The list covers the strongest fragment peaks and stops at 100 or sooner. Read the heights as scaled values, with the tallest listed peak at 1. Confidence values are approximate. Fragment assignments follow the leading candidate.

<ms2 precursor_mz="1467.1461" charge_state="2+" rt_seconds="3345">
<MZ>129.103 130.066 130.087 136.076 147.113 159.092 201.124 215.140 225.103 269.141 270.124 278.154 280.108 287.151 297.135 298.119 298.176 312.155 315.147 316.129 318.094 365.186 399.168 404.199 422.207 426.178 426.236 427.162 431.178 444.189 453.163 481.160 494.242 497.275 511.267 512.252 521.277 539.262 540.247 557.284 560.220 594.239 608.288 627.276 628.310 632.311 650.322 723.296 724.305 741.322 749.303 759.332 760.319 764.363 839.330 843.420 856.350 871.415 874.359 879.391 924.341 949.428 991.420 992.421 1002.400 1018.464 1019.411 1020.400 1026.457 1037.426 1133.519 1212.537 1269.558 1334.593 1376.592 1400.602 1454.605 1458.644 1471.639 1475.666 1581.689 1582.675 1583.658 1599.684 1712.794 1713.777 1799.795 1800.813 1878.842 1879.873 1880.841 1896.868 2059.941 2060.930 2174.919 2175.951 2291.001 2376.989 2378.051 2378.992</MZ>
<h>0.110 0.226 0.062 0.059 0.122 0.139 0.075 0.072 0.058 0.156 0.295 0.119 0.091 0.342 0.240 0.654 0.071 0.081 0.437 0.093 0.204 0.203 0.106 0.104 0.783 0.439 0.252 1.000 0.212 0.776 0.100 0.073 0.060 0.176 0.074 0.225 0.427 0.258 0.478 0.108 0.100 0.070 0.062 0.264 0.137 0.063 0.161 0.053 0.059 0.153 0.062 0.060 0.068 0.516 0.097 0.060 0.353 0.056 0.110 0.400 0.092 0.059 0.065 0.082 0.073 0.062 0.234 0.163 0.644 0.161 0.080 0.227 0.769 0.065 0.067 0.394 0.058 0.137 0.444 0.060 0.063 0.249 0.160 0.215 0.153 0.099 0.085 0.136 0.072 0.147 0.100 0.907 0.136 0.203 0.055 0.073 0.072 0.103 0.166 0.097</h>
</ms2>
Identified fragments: 147.11: y1 +K, 278.15: y2 +M, 365.19: y3 +S, 422.21: y4 +G, 521.28: y5 +V, 650.32: y6 +E, 764.36: y7 +N, 879.39: y8 +N(deam), 1026.46: y9 +F, 1212.54: y10 +W, 1269.56: y11 +G, 1400.60: y12 +M, 1471.64: y13 +A, 1599.68: y14 +Q, 1712.79: y15 +L, 1896.87: y17 +PS, 2059.94: y18 +Y, 315.15: b2 +QW, 444.19: b3 +E, 759.33: b6 +ISD, 874.36: b7 +D, 1037.43: b8 +Y, 1334.59: b11 +PSL, 129.10: y1-18, 130.09: y1-17, 404.20: y4-18, 632.31: y6-18, 1454.61: y13-17, 1581.69: y14-18, 1582.68: y14-17, 1878.84: y17-18, 297.14: b2-18, 298.12: b2-17, 426.18: b3-18, 427.16: b3-17, 539.26: b4-18, 540.25: b4-17, 627.28: b5-17, 741.32: b6-18, 856.35: b7-18, 1019.41: b8-18, 1020.40: b8-17, 287.15: a2, 1458.64: parent-17(2+), 201.12: int(IS), 298.18: int(PSL), 316.13: int(WE), 318.09: int(SDD), 426.24: int(PSLQ), 431.18: int(ISDD), 481.16: int(SDDY), 497.28: int(PSLQA), 628.31: int(PSLQAM), 136.08: imm(Y), 159.09: imm(W), 2060.93: y18 13C
Putative IDs:
1. QWEISDDYPSLQAMGWFN(deam)NEVGSMK (0.98)
Mods: deamidation on N18 | Chemical formula: C130H185N31O43S2 | Bonds covered: 20 of 24 | Protein's organism: Homo sapiens | Measured neutral mass: 2932.278 Da

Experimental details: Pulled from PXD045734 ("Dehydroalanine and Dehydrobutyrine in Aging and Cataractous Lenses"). Material from Homo sapiens was analysed. Sample conditions: material: lens fiber cells; extract: urea-insoluble fraction; lens region: inner nucleus. The digest was prepared with trypsin. Acquired on Q Exactive with HCD.